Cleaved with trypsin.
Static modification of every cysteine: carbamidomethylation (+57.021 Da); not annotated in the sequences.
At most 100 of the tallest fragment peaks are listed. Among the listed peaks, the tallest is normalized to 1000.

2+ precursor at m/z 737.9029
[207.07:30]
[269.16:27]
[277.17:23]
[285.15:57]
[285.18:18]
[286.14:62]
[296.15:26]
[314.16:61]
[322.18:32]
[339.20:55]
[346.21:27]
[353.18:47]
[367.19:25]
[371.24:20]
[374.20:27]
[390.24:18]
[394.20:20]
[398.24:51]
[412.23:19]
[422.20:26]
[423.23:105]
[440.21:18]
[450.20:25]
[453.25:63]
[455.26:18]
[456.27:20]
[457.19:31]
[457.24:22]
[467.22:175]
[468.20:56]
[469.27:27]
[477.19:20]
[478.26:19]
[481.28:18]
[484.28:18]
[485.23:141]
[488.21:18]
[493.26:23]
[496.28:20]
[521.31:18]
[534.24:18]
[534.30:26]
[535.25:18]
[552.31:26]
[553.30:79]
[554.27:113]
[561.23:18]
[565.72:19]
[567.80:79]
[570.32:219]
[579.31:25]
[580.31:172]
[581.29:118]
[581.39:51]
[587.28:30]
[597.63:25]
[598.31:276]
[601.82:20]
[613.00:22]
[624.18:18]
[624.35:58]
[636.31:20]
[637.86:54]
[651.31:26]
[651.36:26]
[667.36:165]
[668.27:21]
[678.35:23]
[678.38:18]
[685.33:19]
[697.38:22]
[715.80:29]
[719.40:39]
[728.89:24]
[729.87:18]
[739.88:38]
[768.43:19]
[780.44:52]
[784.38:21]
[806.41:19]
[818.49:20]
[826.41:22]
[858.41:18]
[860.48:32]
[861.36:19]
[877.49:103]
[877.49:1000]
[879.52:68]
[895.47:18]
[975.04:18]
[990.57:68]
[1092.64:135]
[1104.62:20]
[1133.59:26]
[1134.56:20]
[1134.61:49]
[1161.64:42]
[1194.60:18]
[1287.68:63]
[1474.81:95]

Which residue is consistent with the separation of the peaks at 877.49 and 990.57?
Taking the difference yields 113.08, in agreement with leucine or isoleucine (L/I), residue mass 113.08.

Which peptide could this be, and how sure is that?
EALGNIPLLMTFR (99%)

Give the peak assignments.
{"LGN internal": 285.15, "b3-H2O": 296.15, "b3": 314.16, "y2": 322.18, "b4-H2O": 353.18, "LGNI internal": 398.24, "y3": 423.23, "a5": 457.24, "b5-H2O": 467.22, "b5-NH3": 468.20, "b5": 485.23, "y4": 554.27, "a6": 570.32, "b6-H2O": 580.31, "b6-NH3": 581.29, "b6": 598.31, "y11²⁺": 637.86, "y5": 667.36, "b7-NH3": 678.35, "p-H2O²⁺": 728.89, "y6": 780.44, "y7-NH3": 860.48, "y7": 877.49, "y8": 990.57, "y9": 1104.62, "y10": 1161.64, "p": 1474.81}

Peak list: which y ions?
y2, y3, y4, y5, y6, y7, y8, y9, y10 and y11.